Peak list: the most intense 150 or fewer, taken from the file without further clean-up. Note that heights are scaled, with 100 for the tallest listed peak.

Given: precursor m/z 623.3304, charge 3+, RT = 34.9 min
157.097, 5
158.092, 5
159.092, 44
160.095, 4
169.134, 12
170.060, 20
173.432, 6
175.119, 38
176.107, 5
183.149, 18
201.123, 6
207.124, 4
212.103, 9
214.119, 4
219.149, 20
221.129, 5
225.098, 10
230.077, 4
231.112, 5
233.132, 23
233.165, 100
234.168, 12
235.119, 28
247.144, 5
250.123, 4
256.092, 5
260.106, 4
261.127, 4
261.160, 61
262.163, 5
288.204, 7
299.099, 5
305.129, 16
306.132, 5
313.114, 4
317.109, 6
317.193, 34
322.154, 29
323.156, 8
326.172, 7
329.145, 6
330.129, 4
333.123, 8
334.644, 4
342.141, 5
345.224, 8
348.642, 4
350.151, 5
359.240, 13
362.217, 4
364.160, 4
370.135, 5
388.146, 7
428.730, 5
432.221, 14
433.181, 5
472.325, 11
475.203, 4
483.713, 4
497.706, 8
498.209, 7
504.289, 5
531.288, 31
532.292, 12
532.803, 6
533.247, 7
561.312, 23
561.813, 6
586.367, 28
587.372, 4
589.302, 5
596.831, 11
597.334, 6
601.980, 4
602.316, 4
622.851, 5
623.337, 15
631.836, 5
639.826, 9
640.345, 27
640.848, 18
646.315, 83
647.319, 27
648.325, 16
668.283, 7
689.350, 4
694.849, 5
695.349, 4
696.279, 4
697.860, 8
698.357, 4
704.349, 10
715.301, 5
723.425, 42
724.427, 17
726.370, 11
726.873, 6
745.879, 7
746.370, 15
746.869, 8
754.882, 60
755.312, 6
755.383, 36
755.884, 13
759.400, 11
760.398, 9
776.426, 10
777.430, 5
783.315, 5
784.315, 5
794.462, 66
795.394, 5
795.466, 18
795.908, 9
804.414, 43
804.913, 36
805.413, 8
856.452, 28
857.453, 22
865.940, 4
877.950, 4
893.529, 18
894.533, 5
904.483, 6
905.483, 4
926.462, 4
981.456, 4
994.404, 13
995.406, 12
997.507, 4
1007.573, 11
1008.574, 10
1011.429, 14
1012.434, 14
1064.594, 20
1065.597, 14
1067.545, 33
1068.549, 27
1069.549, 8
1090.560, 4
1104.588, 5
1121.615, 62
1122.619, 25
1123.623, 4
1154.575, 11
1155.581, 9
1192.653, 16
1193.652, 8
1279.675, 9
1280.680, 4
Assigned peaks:
internal VG	157.10
y1-NH3+	158.09
y1+	175.12
internal NV	214.12
internal FV-CO	219.15
internal GGD	230.08
a2+	233.17
a2+ isotope	234.17
internal FV	247.14
b2+	261.16
b2+ isotope	262.16
y2+	288.20
internal GGDS	317.11
internal VGGD	329.15
y3+	359.24
y6++	362.22
y4+	472.33
y9++	504.29
y10++	532.80
y11++	561.31
y11++ isotope	561.81
y5+	586.37
y5+ isotope	587.37
b6+	589.30
y12++	596.83
y12++ isotope	597.33
y13-NH3++	631.84
y13++	640.35
y13++ isotope	640.85
y14-NH3++	689.35
y14++	697.86
y14++ isotope	698.36
y6+	723.43
y6+ isotope	724.43
y15++	726.37
y15++ isotope	726.87
y16-H2O++	745.88
b16-H2O++	746.37
b16-H2O++ isotope	746.87
y16++	754.88
y16++ isotope	755.38
y16++ 2nd isotope	755.88
y7+	794.46
y7+ isotope	795.47
y17-NH3++	795.91
y17++	804.41
y17++ isotope	804.91
y17++ 2nd isotope	805.41
y18++	877.95
y8+	893.53
y8+ isotope	894.53
y9+	1007.57
y9+ isotope	1008.57
y10+	1064.59
y10+ isotope	1065.60
y11-NH3+	1104.59
y11+	1121.62
y11+ isotope	1122.62
y11+ 2nd isotope	1123.62
y12+	1192.65
y12+ isotope	1193.65
y13+	1279.68
y13+ isotope	1280.68
Interpretation: IFVGGDSAGGNVAHNLAIR
Match confidence: near certain
Mods: none; Elemental formula: C81H130N26O25; Calculated mass: 1866.9700 Da; Precursor error: -0.4 ppm; Intensity explained: 53%; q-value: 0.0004; Protein match: Alpha/beta hydrolase fold-3 domain-containing protein (BVRB_012960, A0A0J8DW49); Protein positions: 191-209; Measured neutral mass: 1866.969 Da; Order not shown by the fragments: none

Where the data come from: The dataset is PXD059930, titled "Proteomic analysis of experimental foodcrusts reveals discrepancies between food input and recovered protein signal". Proteins were proteolysed with trypsin. Fragmentation: HCD; instrument: Orbitrap Fusion.